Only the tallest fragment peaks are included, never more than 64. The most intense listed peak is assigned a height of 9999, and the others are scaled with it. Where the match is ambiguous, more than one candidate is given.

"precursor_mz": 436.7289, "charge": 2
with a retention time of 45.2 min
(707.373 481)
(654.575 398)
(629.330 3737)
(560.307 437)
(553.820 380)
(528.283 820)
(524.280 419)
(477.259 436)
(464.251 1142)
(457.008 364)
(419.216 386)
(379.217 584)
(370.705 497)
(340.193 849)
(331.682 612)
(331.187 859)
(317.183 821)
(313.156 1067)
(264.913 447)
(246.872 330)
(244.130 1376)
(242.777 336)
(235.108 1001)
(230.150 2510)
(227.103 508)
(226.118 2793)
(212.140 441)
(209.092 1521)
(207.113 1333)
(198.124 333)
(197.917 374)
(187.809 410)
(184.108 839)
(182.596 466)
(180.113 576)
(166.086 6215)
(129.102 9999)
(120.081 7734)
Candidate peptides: {"DKTKSFF": "almost certain"}
Modifications: none
Molecular formula: C41H61N9O12
Monoisotopic mass: 871.4440 Da
Mass error: -0.8 ppm
Matched intensity: 62%
Bond coverage: 5 of 6
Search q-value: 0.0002
Source protein: Large ribosomal subunit protein eL18 (LOC113498215, A0A7E5W030)
Species: Trichoplusia ni
Precursor neutral mass: 871.443 Da
Labelled peaks: 120.081 [immonium F] | 166.086 [y1] | 207.113 [int(SF-CO)] | 212.140 [int(KT-H2O)] | 226.118 [b2-H2O] | 227.103 [b2-NH3] | 230.150 [int(KT)] | 235.108 [int(SF)] | 244.130 [b2] | 313.156 [y2] | 317.183 [a3] | 370.705 [y6-NH3^2] | 379.217 [y6^2] | 464.251 [int(TKSF)] | 528.283 [y4] | 560.307 [b5] | 629.330 [y5] | 707.373 [b6]

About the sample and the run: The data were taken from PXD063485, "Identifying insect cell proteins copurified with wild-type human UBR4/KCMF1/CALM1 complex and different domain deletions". Taxon: Trichoplusia ni. Conditions of this sample: strain: High Five cells; material: purified recombinant human UBR4/KCMF1/CALM1 complex with copurified insect proteins; extract: HisTrap affinity and size-exclusion purification. The enzyme used for digestion was Asp-N. Spectra from Orbitrap Exploris 480, fragmentation method HCD.